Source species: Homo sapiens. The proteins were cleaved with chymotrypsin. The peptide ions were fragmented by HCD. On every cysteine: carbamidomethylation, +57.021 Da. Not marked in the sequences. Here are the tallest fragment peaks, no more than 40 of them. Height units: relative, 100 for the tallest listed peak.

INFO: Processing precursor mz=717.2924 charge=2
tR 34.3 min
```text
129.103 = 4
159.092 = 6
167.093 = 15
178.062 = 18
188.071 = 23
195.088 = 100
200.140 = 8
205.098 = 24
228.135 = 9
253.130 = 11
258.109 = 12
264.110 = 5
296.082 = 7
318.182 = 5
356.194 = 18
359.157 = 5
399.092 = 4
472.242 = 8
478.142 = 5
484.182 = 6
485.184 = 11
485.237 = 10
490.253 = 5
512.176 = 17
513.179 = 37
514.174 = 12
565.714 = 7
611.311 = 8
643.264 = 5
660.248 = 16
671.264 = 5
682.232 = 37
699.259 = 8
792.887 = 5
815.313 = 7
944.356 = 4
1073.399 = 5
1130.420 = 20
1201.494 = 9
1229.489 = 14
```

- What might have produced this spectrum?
  * CRNPDGDEEGVW	99%

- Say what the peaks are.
  imm(W) (159.092) | y1 (205.098) | b10(2+) (565.714) | b5 (643.264) | b7 (815.313) | b8 (944.356) | b9 (1073.399) | b10 (1130.420) | a11 (1201.494) | b11 (1229.489)

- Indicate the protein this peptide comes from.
  Prothrombin (F2, P00734), residues 262 to 273.

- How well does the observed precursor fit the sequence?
  Theoretical m/z 717.2911; mass error +1.7 ppm.

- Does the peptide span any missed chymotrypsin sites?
  Zero missed sites.

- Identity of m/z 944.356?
  Peak at m/z 944.356, assigned b8: the first 8 residues (CRNPDGDE), charge 1+.